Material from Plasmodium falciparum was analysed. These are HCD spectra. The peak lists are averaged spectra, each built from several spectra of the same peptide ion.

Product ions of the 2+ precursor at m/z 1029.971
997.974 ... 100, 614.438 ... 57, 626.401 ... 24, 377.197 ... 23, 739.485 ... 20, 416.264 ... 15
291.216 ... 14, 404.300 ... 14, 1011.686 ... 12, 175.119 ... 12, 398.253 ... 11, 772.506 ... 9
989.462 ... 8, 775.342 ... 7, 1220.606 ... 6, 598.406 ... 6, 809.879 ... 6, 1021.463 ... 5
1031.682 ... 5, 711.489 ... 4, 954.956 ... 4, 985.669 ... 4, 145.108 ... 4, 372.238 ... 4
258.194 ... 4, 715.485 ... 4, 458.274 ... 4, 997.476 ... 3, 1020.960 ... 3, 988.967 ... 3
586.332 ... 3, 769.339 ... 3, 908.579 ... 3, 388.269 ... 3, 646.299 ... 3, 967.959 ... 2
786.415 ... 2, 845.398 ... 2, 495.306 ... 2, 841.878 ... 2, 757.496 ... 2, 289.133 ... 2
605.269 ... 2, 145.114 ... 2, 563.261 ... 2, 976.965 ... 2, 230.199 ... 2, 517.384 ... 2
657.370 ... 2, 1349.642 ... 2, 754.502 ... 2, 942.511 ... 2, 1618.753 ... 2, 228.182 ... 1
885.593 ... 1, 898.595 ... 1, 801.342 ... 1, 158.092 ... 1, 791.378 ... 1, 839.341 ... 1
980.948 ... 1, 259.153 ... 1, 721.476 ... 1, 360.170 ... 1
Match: [iTRAQ4plex]-LAEQAERYDEM[Oxidation]ADAMR
Probability: 99%
Molecular formula: C81[13C]3H135N24[15N]O31S2 | Explained intensity: 43% | Bond coverage: 11 of 15 | From protein: 14-3-3 protein I (14-3-3I, C0H4V6) | Organism: Plasmodium falciparum
Marked peaks:
  175.119 y1
  377.197 y3
  563.261 y5
  839.341 y7
  801.342 y13 2+
  258.194 b1
  458.274 b3
  586.332 b4
  657.370 b5
  786.415 b6
  942.511 b7
  1220.606 b9
  1349.642 b10
  841.878 b13 2+
  158.092 y1-NH3
  289.133 y2-NH3
  360.170 y3-NH3
  646.299 y6-CH4SO
  775.342 y7-CH4SO
  769.339 y13-CH4SO 2+
  1618.753 b13-CH4SO
  230.199 a1
  997.974 p-CH4SO 2+
  1020.960 p-H2O 2+
  1021.463 p-NH3 2+
  145.108 intact tag